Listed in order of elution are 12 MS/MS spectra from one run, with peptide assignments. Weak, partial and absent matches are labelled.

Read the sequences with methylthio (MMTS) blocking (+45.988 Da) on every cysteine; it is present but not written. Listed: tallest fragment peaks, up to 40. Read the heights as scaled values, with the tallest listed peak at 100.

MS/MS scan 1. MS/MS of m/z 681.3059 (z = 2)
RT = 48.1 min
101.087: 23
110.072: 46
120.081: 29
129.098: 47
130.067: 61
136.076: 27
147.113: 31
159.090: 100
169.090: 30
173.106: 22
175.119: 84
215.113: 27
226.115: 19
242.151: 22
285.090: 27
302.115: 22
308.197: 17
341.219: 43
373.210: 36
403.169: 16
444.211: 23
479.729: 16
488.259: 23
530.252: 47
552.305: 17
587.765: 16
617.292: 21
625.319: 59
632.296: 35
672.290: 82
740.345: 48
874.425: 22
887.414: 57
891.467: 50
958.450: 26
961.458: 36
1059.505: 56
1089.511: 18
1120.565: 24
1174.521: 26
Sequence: WDTAFDHNQAR with an M+1 precursor
Probability: 99%
Molecular formula: C59H81N19O19; Cleavages seen: 8 of 10; Species: Gallus gallus
Identified fragments:
101.087: 23 = none
110.072: 46 = immonium H
120.081: 29 = immonium F
129.098: 47 = none
130.067: 61 = none
136.076: 27 = none
147.113: 31 = none
159.090: 100 = immonium W
169.090: 30 = none
173.106: 22 = none
175.119: 84 = y1
215.113: 27 = none
226.115: 19 = none
242.151: 22 = none
285.090: 27 = none
302.115: 22 = b2
308.197: 17 = none
341.219: 43 = none
373.210: 36 = none
403.169: 16 = none
444.211: 23 = y7 2+
479.729: 16 = y8 2+
488.259: 23 = y4
530.252: 47 = y9 2+
552.305: 17 = none
587.765: 16 = y10 2+
617.292: 21 = none
625.319: 59 = y5
632.296: 35 = none
672.290: 82 = precursor-NH3 2+
740.345: 48 = y6
874.425: 22 = none
887.414: 57 = y7
891.467: 50 = none
958.450: 26 = y8
961.458: 36 = none
1059.505: 56 = y9
1089.511: 18 = none
1120.565: 24 = none
1174.521: 26 = y10

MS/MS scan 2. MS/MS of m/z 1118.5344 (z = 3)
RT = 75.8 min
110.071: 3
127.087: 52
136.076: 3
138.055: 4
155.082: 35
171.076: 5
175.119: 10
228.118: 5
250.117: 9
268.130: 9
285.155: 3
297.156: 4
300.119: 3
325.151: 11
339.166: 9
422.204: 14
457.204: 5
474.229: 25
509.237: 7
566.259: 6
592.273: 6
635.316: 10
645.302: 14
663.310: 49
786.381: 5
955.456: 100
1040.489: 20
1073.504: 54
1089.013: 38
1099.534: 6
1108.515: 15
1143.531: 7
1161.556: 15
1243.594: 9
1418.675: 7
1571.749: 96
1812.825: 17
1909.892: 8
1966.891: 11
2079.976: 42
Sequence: VDPRDCGPPPEITNGNVIGGFLERYQHGNR
Probability: 35%
Not ruled out: another sequence or form - 65%
Identified fragments:
110.071: 3 = immonium H
127.087: 52 = none
136.076: 3 = immonium Y
138.055: 4 = none
155.082: 35 = none
171.076: 5 = none
175.119: 10 = y1
228.118: 5 = none
250.117: 9 = none
268.130: 9 = none
285.155: 3 = none
297.156: 4 = none
300.119: 3 = none
325.151: 11 = none
339.166: 9 = none
422.204: 14 = none
457.204: 5 = none
474.229: 25 = none
509.237: 7 = none
566.259: 6 = b5-NH3
592.273: 6 = none
635.316: 10 = none
645.302: 14 = none
663.310: 49 = none
786.381: 5 = none
955.456: 100 = none
1040.489: 20 = none
1073.504: 54 = none
1089.013: 38 = none
1099.534: 6 = none
1108.515: 15 = none
1143.531: 7 = none
1161.556: 15 = none
1243.594: 9 = none
1418.675: 7 = none
1571.749: 96 = none
1812.825: 17 = none
1909.892: 8 = none
1966.891: 11 = none
2079.976: 42 = none

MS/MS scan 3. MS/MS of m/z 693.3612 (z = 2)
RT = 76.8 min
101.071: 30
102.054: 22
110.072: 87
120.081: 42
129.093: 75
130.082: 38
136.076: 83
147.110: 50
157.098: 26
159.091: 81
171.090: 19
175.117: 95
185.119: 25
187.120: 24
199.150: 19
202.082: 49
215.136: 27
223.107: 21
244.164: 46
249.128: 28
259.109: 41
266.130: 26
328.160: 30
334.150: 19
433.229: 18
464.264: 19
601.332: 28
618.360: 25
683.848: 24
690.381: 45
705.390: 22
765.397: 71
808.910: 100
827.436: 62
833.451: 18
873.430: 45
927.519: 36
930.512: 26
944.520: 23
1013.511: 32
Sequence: NSGLWHSSLIDR with an M+1 precursor
Probability: 70%
Not ruled out: another sequence or form - 30%
Identified fragments:
101.071: 30 = none
102.054: 22 = none
110.072: 87 = immonium H
120.081: 42 = none
129.093: 75 = none
130.082: 38 = none
136.076: 83 = none
147.110: 50 = none
157.098: 26 = none
159.091: 81 = immonium W
171.090: 19 = none
175.117: 95 = y1
185.119: 25 = none
187.120: 24 = none
199.150: 19 = none
202.082: 49 = b2
215.136: 27 = none
223.107: 21 = none
244.164: 46 = none
249.128: 28 = none
259.109: 41 = none
266.130: 26 = none
328.160: 30 = none
334.150: 19 = none
433.229: 18 = none
464.264: 19 = none
601.332: 28 = none
618.360: 25 = none
683.848: 24 = precursor-H2O 2+
690.381: 45 = y6
705.390: 22 = none
765.397: 71 = none
808.910: 100 = none
827.436: 62 = y7
833.451: 18 = none
873.430: 45 = none
927.519: 36 = none
930.512: 26 = none
944.520: 23 = none
1013.511: 32 = y8

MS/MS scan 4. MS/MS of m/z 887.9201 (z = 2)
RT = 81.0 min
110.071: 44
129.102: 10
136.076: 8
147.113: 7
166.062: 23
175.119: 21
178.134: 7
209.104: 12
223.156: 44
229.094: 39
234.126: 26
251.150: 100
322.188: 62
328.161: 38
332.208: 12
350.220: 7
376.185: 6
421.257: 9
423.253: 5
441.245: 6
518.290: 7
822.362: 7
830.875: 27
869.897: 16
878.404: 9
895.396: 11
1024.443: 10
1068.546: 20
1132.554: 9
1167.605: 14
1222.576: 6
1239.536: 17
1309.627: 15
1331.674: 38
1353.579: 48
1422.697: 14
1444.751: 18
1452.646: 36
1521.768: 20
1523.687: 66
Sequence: LHAVNSQECEVLTER with an M+1 precursor
Probability: 99%
Molecular formula: C72H120N22O26S2; Cleavages seen: 9 of 14; Species: Gallus gallus
Identified fragments:
110.071: 44 = immonium H
129.102: 10 = none
136.076: 8 = none
147.113: 7 = none
166.062: 23 = none
175.119: 21 = y1
178.134: 7 = none
209.104: 12 = int(HA)
223.156: 44 = a2
229.094: 39 = none
234.126: 26 = none
251.150: 100 = b2
322.188: 62 = b3
328.161: 38 = none
332.208: 12 = none
350.220: 7 = none
376.185: 6 = none
421.257: 9 = b4
423.253: 5 = none
441.245: 6 = none
518.290: 7 = y4
822.362: 7 = y14-NH3 2+
830.875: 27 = y14 2+
869.897: 16 = none
878.404: 9 = precursor-H2O 2+
895.396: 11 = y7
1024.443: 10 = y8
1068.546: 20 = none
1132.554: 9 = none
1167.605: 14 = none
1222.576: 6 = none
1239.536: 17 = y10
1309.627: 15 = none
1331.674: 38 = none
1353.579: 48 = y11
1422.697: 14 = none
1444.751: 18 = none
1452.646: 36 = y12
1521.768: 20 = none
1523.687: 66 = y13

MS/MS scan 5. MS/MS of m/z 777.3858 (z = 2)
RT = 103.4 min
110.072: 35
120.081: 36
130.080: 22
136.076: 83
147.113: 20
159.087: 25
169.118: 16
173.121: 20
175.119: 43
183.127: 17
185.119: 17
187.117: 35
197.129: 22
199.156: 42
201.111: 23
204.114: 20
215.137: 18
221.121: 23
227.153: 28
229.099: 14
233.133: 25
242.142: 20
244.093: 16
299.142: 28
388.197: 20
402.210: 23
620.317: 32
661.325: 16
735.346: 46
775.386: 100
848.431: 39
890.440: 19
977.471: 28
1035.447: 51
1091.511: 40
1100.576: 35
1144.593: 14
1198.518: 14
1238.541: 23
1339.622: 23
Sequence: LTTFNEIDMSNIR
Probability: 99%
Molecular formula: C66H108N18O23S; Cleavages seen: 7 of 12; Cleavage: one end was not made by the enzyme
Identified fragments:
110.072: 35 = none
120.081: 36 = immonium F
130.080: 22 = none
136.076: 83 = none
147.113: 20 = none
159.087: 25 = none
169.118: 16 = none
173.121: 20 = none
175.119: 43 = y1
183.127: 17 = none
185.119: 17 = none
187.117: 35 = none
197.129: 22 = b2-H2O
199.156: 42 = none
201.111: 23 = none
204.114: 20 = none
215.137: 18 = b2
221.121: 23 = none
227.153: 28 = none
229.099: 14 = none
233.133: 25 = none
242.142: 20 = none
244.093: 16 = none
299.142: 28 = none
388.197: 20 = none
402.210: 23 = none
620.317: 32 = y5
661.325: 16 = none
735.346: 46 = y6
775.386: 100 = none
848.431: 39 = y7
890.440: 19 = none
977.471: 28 = y8
1035.447: 51 = none
1091.511: 40 = y9
1100.576: 35 = none
1144.593: 14 = none
1198.518: 14 = none
1238.541: 23 = none
1339.622: 23 = y11

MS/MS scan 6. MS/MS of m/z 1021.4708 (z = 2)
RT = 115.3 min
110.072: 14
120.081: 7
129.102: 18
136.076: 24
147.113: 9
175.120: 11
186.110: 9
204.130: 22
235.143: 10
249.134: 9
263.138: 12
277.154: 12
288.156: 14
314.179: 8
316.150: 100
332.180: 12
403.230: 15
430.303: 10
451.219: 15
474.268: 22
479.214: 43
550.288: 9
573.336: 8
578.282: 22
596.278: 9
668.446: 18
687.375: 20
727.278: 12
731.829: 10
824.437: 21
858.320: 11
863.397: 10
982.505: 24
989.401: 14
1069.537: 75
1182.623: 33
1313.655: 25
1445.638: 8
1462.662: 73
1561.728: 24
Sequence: SDIYVCMISSAHNVAAQGK with an M+2 precursor
Probability: 99%
Molecular formula: C85H138N24O28S3; Cleavages seen: 13 of 18; Species: Gallus gallus
Identified fragments:
110.072: 14 = immonium H
120.081: 7 = none
129.102: 18 = y1-H2O
136.076: 24 = immonium Y
147.113: 9 = y1
175.120: 11 = none
186.110: 9 = none
204.130: 22 = none
235.143: 10 = int(YV-CO)
249.134: 9 = none
263.138: 12 = int(YV)
277.154: 12 = int(IY)
288.156: 14 = a3
314.179: 8 = none
316.150: 100 = b3
332.180: 12 = none
403.230: 15 = y4
430.303: 10 = none
451.219: 15 = a4
474.268: 22 = y5
479.214: 43 = b4
550.288: 9 = a5
573.336: 8 = y6
578.282: 22 = b5
596.278: 9 = none
668.446: 18 = none
687.375: 20 = y7
727.278: 12 = b6
731.829: 10 = y14 2+
824.437: 21 = y8
858.320: 11 = b7
863.397: 10 = none
982.505: 24 = y10
989.401: 14 = none
1069.537: 75 = y11
1182.623: 33 = y12
1313.655: 25 = y13
1445.638: 8 = y14-NH3
1462.662: 73 = y14
1561.728: 24 = y15

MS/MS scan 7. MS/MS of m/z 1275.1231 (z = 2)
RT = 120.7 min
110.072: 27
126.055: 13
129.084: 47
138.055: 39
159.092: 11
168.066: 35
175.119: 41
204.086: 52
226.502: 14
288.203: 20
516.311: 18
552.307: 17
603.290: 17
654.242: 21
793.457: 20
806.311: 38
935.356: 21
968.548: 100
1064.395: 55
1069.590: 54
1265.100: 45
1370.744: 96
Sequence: NFYDEHEEITSLTPQQVVELR with an M+2 precursor
Probability: 90%
Molecular formula: C112H171N29O39; Cleavages seen: 9 of 20; Species: Gallus gallus
Identified fragments:
110.072: 27 = immonium H
126.055: 13 = none
129.084: 47 = none
138.055: 39 = none
159.092: 11 = none
168.066: 35 = none
175.119: 41 = y1
204.086: 52 = none
226.502: 14 = none
288.203: 20 = y2
516.311: 18 = y4
552.307: 17 = none
603.290: 17 = none
654.242: 21 = none
793.457: 20 = none
806.311: 38 = b6
935.356: 21 = b7
968.548: 100 = y8
1064.395: 55 = b8
1069.590: 54 = y9
1265.100: 45 = precursor-H2O 2+
1370.744: 96 = y12

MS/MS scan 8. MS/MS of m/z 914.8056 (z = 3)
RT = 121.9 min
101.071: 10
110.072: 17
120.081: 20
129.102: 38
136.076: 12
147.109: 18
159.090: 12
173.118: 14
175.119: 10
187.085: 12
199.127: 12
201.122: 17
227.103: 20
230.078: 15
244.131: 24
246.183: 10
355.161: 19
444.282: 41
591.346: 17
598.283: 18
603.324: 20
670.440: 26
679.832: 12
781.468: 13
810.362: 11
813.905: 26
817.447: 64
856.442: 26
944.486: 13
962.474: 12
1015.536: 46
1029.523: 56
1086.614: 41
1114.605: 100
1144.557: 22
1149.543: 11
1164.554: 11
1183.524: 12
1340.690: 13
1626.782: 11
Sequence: AFDLRPPFAVPEQKDPDPEFPTVK with an M+2 precursor
Probability: 90%
Molecular formula: C128H190N30O37; Cleavages seen: 11 of 23
Identified fragments:
101.071: 10 = immonium Q
110.072: 17 = none
120.081: 20 = immonium F
129.102: 38 = y1-H2O
136.076: 12 = none
147.109: 18 = none
159.090: 12 = none
173.118: 14 = none
175.119: 10 = none
187.085: 12 = none
199.127: 12 = none
201.122: 17 = int(TV)
227.103: 20 = int(PE)
230.078: 15 = none
244.131: 24 = int(KD)
246.183: 10 = y2
355.161: 19 = int(PEQ)
444.282: 41 = y4
591.346: 17 = y5
598.283: 18 = int(PEQKD)
603.324: 20 = b5
670.440: 26 = none
679.832: 12 = none
781.468: 13 = none
810.362: 11 = none
813.905: 26 = y14 2+
817.447: 64 = y7
856.442: 26 = b15 2+
944.486: 13 = b8
962.474: 12 = b17 2+
1015.536: 46 = b9
1029.523: 56 = y9
1086.614: 41 = a10
1114.605: 100 = b10
1144.557: 22 = y10
1149.543: 11 = none
1164.554: 11 = none
1183.524: 12 = none
1340.690: 13 = b12
1626.782: 11 = y14

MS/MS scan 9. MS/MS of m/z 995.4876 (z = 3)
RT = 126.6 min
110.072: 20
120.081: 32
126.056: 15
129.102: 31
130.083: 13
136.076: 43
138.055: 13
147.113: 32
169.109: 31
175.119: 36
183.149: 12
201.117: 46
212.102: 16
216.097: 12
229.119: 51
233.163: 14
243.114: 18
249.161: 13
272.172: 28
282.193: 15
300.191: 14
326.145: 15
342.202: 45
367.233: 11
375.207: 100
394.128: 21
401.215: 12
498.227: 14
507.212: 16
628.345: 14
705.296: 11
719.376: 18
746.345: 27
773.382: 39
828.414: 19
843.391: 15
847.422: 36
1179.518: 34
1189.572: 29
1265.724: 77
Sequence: DLLMQNQLGEDPNNIVENVQGTSVPMK with an M+1 precursor
Probability: 80%
Not ruled out: DLLMQNQLGEDPNN(deam)IVENVQGTSVPMK - 5%; another sequence or form - 15%
Either deamidation, or the instrument picked a heavier isotope.
Species: Gallus gallus
Identified fragments (top candidate):
110.072: 20 = none
120.081: 32 = none
126.056: 15 = none
129.102: 31 = y1-H2O
130.083: 13 = none
136.076: 43 = none
138.055: 13 = none
147.113: 32 = y1
169.109: 31 = none
175.119: 36 = none
183.149: 12 = none
201.117: 46 = none
212.102: 16 = none
216.097: 12 = none
229.119: 51 = b2
233.163: 14 = none
243.114: 18 = none
249.161: 13 = none
272.172: 28 = none
282.193: 15 = none
300.191: 14 = none
326.145: 15 = int(PNN)
342.202: 45 = b3
367.233: 11 = none
375.207: 100 = y3
394.128: 21 = none
401.215: 12 = none
498.227: 14 = none
507.212: 16 = none
628.345: 14 = none
705.296: 11 = none
719.376: 18 = y7
746.345: 27 = none
773.382: 39 = none
828.414: 19 = none
843.391: 15 = b7
847.422: 36 = y8
1179.518: 34 = none
1189.572: 29 = y11
1265.724: 77 = none

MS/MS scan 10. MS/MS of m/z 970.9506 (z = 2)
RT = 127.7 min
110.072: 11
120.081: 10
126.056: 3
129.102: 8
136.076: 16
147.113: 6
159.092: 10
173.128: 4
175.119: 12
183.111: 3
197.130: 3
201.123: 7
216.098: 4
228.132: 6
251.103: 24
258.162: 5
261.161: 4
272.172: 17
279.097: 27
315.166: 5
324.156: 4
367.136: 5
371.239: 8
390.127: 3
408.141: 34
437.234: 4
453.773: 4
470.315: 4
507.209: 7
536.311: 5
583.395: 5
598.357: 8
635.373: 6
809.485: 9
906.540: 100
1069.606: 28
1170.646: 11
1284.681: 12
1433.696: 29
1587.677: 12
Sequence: DYEVCNTYPPEIVVPR with an M+1 precursor
Probability: 99%
Molecular formula: C86H130N20O27S2; Cleavages seen: 13 of 15; Species: Gallus gallus
Identified fragments:
110.072: 11 = none
120.081: 10 = none
126.056: 3 = none
129.102: 8 = none
136.076: 16 = immonium Y
147.113: 6 = none
159.092: 10 = none
173.128: 4 = none
175.119: 12 = y1
183.111: 3 = none
197.130: 3 = int(VP)
201.123: 7 = none
216.098: 4 = int(NT)
228.132: 6 = none
251.103: 24 = a2
258.162: 5 = none
261.161: 4 = none
272.172: 17 = y2
279.097: 27 = b2
315.166: 5 = none
324.156: 4 = int(PPE)
367.136: 5 = none
371.239: 8 = y3
390.127: 3 = b3-H2O
408.141: 34 = b3
437.234: 4 = none
453.773: 4 = y8 2+
470.315: 4 = y4
507.209: 7 = b4
536.311: 5 = int(PPEIV)
583.395: 5 = y5
598.357: 8 = none
635.373: 6 = int(PPEIVV)
809.485: 9 = y7
906.540: 100 = y8
1069.606: 28 = y9
1170.646: 11 = y10
1284.681: 12 = y11
1433.696: 29 = y12
1587.677: 12 = none

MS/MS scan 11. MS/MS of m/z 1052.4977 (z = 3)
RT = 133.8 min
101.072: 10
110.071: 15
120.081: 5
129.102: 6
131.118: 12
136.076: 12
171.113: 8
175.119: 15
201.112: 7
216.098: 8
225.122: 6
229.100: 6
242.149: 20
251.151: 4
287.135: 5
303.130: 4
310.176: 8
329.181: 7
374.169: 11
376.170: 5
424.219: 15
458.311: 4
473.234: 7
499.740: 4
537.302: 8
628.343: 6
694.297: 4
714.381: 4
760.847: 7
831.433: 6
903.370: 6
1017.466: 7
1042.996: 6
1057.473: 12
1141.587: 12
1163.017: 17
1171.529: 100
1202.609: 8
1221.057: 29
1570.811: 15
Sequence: LQSSQAVVPMFGFNNYDDDRYAVINYK with an M+1 precursor
Probability: 80%
Not ruled out: LQSSQ(deam)AVVPMFGFNNYDDDRYAVINYK - 10%
Either deamidation, or the instrument picked a heavier isotope.
Identified fragments (top candidate):
101.072: 10 = immonium Q
110.071: 15 = none
120.081: 5 = immonium F
129.102: 6 = y1-H2O
131.118: 12 = none
136.076: 12 = immonium Y
171.113: 8 = int(AV)
175.119: 15 = none
201.112: 7 = none
216.098: 8 = int(QS)
225.122: 6 = b2-NH3
229.100: 6 = int(PM)
242.149: 20 = b2
251.151: 4 = none
287.135: 5 = int(SQA)
303.130: 4 = int(QSS)
310.176: 8 = y2
329.181: 7 = b3
374.169: 11 = int(SSQA)
376.170: 5 = int(PMF)
424.219: 15 = y3
458.311: 4 = none
473.234: 7 = none
499.740: 4 = none
537.302: 8 = y4
628.343: 6 = none
694.297: 4 = int(PMFGFN)
714.381: 4 = b7
760.847: 7 = none
831.433: 6 = none
903.370: 6 = none
1017.466: 7 = none
1042.996: 6 = none
1057.473: 12 = y17 2+
1141.587: 12 = y9
1163.017: 17 = y19-NH3 2+
1171.529: 100 = y19 2+
1202.609: 8 = none
1221.057: 29 = y20 2+
1570.811: 15 = none

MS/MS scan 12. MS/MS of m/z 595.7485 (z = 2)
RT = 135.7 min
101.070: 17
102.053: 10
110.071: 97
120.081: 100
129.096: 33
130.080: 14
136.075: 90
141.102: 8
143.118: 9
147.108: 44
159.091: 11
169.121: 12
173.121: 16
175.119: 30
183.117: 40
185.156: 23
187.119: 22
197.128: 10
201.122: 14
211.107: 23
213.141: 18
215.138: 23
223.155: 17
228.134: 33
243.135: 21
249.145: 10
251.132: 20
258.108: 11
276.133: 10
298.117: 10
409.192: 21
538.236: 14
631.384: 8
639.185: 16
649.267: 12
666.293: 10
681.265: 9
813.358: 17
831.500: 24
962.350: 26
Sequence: LNCFQECLK with an M+1 precursor
Probability: 99%
Molecular formula: C49H80N12O14S4; Cleavages seen: 5 of 8; Species: Gallus gallus
Identified fragments:
101.070: 17 = immonium Q
102.053: 10 = immonium E
110.071: 97 = none
120.081: 100 = immonium F
129.096: 33 = none
130.080: 14 = none
136.075: 90 = none
141.102: 8 = none
143.118: 9 = none
147.108: 44 = none
159.091: 11 = none
169.121: 12 = none
173.121: 16 = none
175.119: 30 = none
183.117: 40 = none
185.156: 23 = none
187.119: 22 = none
197.128: 10 = none
201.122: 14 = none
211.107: 23 = b2-NH3
213.141: 18 = none
215.138: 23 = none
223.155: 17 = none
228.134: 33 = b2
243.135: 21 = none
249.145: 10 = none
251.132: 20 = none
258.108: 11 = none
276.133: 10 = none
298.117: 10 = none
409.192: 21 = y3
538.236: 14 = y4
631.384: 8 = none
639.185: 16 = none
649.267: 12 = y5-NH3
666.293: 10 = y5
681.265: 9 = none
813.358: 17 = y6
831.500: 24 = none
962.350: 26 = y7

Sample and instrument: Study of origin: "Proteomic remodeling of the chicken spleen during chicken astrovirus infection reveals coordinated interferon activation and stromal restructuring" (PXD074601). The material is from Gallus gallus. Spleen homogenized in SDS buffer, FASP digestion with trypsin/LysC after TCEP reduction and MMTS alkylation; nanoAcquity UPLC RP-18 160 min gradient, Q Exactive, data-dependent top-12 MS/MS, label-free quantification. Sample details: strain: specific-pathogen-free White Leghorn; material: spleen; time: 4 days post-infection. Digest: trypsin. Recorded on Q Exactive.